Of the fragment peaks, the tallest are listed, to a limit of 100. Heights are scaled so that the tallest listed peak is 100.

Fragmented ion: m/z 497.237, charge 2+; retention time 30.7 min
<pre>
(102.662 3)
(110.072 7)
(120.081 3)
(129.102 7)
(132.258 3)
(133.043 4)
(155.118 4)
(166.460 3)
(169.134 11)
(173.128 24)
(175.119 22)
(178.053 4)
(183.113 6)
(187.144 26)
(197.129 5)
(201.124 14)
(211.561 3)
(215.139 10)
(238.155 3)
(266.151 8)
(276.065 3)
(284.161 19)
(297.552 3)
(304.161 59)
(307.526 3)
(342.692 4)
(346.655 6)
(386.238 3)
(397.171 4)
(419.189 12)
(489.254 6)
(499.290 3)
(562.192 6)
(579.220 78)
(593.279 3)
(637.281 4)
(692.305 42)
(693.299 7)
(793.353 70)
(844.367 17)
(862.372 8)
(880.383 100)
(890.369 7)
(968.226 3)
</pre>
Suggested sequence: ISTIC(+57.02)DER
Posterior probability: 0.99
Modified residues: carbamidomethylation on C5
Molecular formula: C39H68N12O16S
Calculated monoisotopic mass: 992.4597 Da
Bond coverage: 7 of 7
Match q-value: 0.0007
Measured neutral mass: 992.459 Da
Order not fixed by the main ion series: none
Ion assignments: imm C(cam) = 133.043 | a2 = 173.128 | y1 = 175.119 | b2-H2O = 183.113 | internal-TI-CO = 187.144 | internal-TI-H2O = 197.129 | b2 = 201.124 | internal-TI = 215.139 | internal-C(+57.02)D = 276.065 | b3-H2O = 284.161 | y2 = 304.161 | y5^2 = 346.655 | y3 = 419.189 | y4-NH3 = 562.192 | y4 = 579.220 | y5 = 692.305 | y6 = 793.353 | y7-H2O = 862.372 | y7 = 880.383

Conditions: The proteins underwent trypsin digestion. Which instrument and fragmentation? Q Exactive and HCD.